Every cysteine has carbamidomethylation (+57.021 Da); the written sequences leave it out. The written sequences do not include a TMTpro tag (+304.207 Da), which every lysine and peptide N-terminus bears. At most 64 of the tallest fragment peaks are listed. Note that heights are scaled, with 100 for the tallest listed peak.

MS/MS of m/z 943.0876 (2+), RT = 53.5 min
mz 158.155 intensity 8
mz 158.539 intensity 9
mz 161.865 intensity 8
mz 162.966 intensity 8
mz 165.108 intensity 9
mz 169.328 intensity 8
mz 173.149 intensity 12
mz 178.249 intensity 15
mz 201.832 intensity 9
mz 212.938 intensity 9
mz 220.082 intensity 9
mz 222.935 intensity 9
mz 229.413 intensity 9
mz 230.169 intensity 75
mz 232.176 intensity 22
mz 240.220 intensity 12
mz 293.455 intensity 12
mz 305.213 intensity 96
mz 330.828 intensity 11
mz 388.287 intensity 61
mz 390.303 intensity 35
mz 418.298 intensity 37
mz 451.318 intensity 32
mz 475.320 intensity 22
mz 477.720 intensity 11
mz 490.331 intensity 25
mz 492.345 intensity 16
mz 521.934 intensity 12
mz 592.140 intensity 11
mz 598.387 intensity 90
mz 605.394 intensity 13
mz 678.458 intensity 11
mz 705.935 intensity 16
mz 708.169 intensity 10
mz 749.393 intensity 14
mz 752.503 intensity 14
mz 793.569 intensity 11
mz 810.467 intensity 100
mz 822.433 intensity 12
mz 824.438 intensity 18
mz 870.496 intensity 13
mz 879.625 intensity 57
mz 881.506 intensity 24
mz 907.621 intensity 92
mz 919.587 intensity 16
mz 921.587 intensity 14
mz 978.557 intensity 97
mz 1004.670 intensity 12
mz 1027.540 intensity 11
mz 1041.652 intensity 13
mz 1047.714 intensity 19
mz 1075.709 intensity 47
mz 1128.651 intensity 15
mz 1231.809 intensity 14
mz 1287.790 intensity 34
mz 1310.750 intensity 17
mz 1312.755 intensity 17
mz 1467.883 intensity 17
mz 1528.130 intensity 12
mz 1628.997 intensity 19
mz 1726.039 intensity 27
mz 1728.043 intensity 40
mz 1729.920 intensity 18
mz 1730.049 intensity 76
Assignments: 451.318 -> y1, 598.387 -> y2, 810.467 -> y4, 881.506 -> y5, 978.557 -> y6, 705.935 -> y7++, 1467.883 -> y8, 418.298 -> b1, 475.320 -> b2, 907.621 -> b3, 1004.670 -> b4, 1075.709 -> b5, 1287.790 -> b7, 390.303 -> a1, 879.625 -> a3, 1047.714 -> a5, 490.331 -> internal GK, 305.213 -> intact tag
Top hit: IGKPAPDFK
Probability correct: 0.99
PTMs: only the fixed ones; Mass error: -2.5 ppm; Intensity explained: 52%; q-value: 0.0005; Source protein: Peroxiredoxin-2 (PRDX2, P32119); Neutral mass: 1884.161 Da

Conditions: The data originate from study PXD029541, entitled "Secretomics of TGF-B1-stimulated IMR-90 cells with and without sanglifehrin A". The biological source of the sample is Homo sapiens. The study asks whether the natural product sanglifehrin A, which targets the collagen chaperone cyclophilin B, reduces collagen secretion by activated myofibroblasts. The secreted proteins of TGF-beta1-stimulated IMR-90 lung fibroblasts, with and without sanglifehrin A, were profiled by TMT-labelled quantitative proteomics. Each run holds a fraction of one multiplexed pool. Recorded for this sample: strain: IMR-90; material: lung fibroblast culture supernatant (secretome); method: TMT multiplexed, Orbitrap Fusion Lumos; extract: tryptic peptides. Digestion was done with trypsin.